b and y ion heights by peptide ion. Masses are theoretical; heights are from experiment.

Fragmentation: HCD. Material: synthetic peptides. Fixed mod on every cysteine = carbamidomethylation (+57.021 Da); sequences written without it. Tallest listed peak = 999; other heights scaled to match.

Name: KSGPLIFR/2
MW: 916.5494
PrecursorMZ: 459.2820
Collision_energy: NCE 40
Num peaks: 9
175.119 250 y1
216.134 30 b2
322.187 110 y2
323.208 40 y5^2
435.271 120 y3
548.355 90 y4
645.408 160 y5
702.430 440 y6
789.462 999 y7

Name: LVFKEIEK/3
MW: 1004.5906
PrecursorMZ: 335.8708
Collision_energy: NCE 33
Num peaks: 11
147.113 839 y1
213.160 110 b2
276.155 470 y2
323.692 90 y5^2
389.239 519 y3
397.226 190 y6^2
446.761 20 y7^2
518.282 999 y4
617.366 30 b5
646.377 819 y5
793.445 310 y6

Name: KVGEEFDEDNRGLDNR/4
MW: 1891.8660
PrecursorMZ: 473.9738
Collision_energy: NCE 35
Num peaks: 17
175.119 250 y1
228.171 80 b2
285.192 30 b3
289.162 999 y2
365.701 30 y6^2
404.189 120 y3
414.235 140 b4
422.723 599 y7^2
480.236 400 y8^2
517.273 20 y4
543.277 480 b5
544.758 569 y9^2
574.294 120 y5
602.271 849 y10^2
675.805 150 y11^2
690.346 80 b6
805.373 40 b7

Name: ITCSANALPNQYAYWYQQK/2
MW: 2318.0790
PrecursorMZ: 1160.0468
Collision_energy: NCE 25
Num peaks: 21
275.171 10 y2
403.230 30 y3
533.239 20 b5
566.293 110 y4
647.282 30 b6
718.319 160 b7
744.849 30 y11^2
752.373 110 y5
831.403 180 b8
915.436 90 y6
986.473 60 y7
1052.981 10 y17^2
1149.536 40 y8
1277.595 30 y9
1333.620 10 b12
1488.691 999 y11
1567.721 10 b14
1601.775 170 y12
1672.812 60 y13
1753.800 10 b15
1786.855 70 y14

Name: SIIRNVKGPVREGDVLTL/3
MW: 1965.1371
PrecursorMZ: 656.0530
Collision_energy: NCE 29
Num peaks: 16
132.102 150 y1
201.123 20 b2
233.150 410 y2
346.234 10 y3
434.772 20 b8^2
470.309 10 b4
584.352 20 b5
610.883 20 b11^2
675.404 10 b12^2
683.420 40 b6
761.428 809 b14^2
810.963 709 b15^2
867.505 999 b16^2
883.518 10 y16^2
918.029 150 b17^2
1155.637 30 y11

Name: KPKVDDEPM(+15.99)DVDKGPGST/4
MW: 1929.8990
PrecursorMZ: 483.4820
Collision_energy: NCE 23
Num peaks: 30
120.066 270 y1
207.098 60 y2
226.155 20 b2
284.676 10 b5^2
342.190 20 b6^2
352.839 130 b9^3
361.172 20 y4
380.695 30 y8^2
391.182 240 b10^3
406.711 160 b7^2
418.193 50 y5
424.204 20 b11^3
453.318 10 b4
455.237 240 b8^2
524.252 20 b14^3
528.755 250 b9^2
546.288 80 y6
556.603 10 b15^3
560.253 30 y11^2
575.610 170 b16^3
586.269 999 b10^2
604.621 170 b17^3
635.803 50 b11^2
661.315 749 y7
683.372 20 b6
693.316 30 b12^2
760.384 40 y8
785.875 10 b14^2
812.415 100 b7
875.411 60 y9

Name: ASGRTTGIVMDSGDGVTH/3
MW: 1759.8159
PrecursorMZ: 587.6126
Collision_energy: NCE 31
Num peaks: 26
156.077 450 y1
159.076 20 b2
257.124 400 y2
316.162 10 b7^2
336.651 20 y7^2
356.193 20 y3
372.704 60 b8^2
394.164 10 y8^2
413.214 190 y4
422.238 60 b9^2
459.685 50 y9^2
473.247 20 b5
528.241 80 y5
574.294 30 b6
585.263 260 y6
588.788 30 b12^2
631.316 280 b7
644.796 20 y13^2
672.295 340 y7
744.400 999 b8
787.322 509 y8
843.468 609 b9
918.362 310 y9
974.509 50 b10
1017.431 40 y10
1089.536 20 b11

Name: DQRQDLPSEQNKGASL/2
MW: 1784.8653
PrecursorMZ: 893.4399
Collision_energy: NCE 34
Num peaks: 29
132.102 10 y1
219.134 90 y2
244.093 60 b2
400.194 140 b3
470.728 10 b8^2
475.287 260 y5
528.253 400 b4
572.304 30 y11^2
589.330 90 y6
599.278 20 b10^2
643.279 999 b5
656.300 10 b11^2
717.389 30 y7
720.347 20 b12^2
748.858 240 b13^2
756.363 939 b6
771.897 10 y14^2
784.377 150 b14^2
827.893 70 b15^2
835.926 100 y15^2
846.432 20 y8
853.416 60 b7
933.464 20 y9
940.448 90 b8
1030.516 110 y10
1069.491 260 b9
1143.600 40 y11
1197.549 140 b10
1311.592 100 b11

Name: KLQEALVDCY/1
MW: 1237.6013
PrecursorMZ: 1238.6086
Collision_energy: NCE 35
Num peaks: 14
242.186 190 b2
342.112 230 y2
370.245 430 b3
457.139 100 y3
499.287 340 b4
556.207 50 y4
570.325 779 b5
669.291 30 y5
683.409 999 b6
740.328 30 y6
782.477 769 b7
897.504 460 b8
997.430 20 y8
1057.535 80 b9

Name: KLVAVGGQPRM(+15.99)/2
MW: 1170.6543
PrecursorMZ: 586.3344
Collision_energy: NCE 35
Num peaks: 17
166.053 272 y1
242.186 393 b2
341.255 545 b3
380.692 61 y7^2
412.292 424 b4
419.207 212 y3
503.811 30 b10^2
511.360 333 b5
547.266 30 y4
568.382 30 b6
604.287 182 y5
661.309 999 y6
753.462 30 b8
760.377 484 y7
831.414 726 y8
930.483 575 y9
1043.567 182 y10

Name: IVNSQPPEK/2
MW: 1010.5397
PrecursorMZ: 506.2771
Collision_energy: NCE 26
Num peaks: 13
147.113 40 y1
213.160 400 b2
327.203 60 b3
373.208 30 y3
400.201 40 y7^2
414.235 30 b4
449.735 40 y8^2
470.261 569 y4
542.293 80 b5
598.320 40 y5
685.352 120 y6
799.394 999 y7
898.463 170 y8

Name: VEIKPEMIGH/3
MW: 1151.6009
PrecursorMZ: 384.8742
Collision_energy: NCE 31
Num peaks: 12
156.077 569 y1
213.098 609 y2
229.118 170 b2
326.182 220 y3
342.163 240 y6^2
406.210 300 y7^2
457.223 170 y4
462.752 20 y8^2
527.273 40 y9^2
586.265 80 y5
683.318 999 y6
811.413 90 y7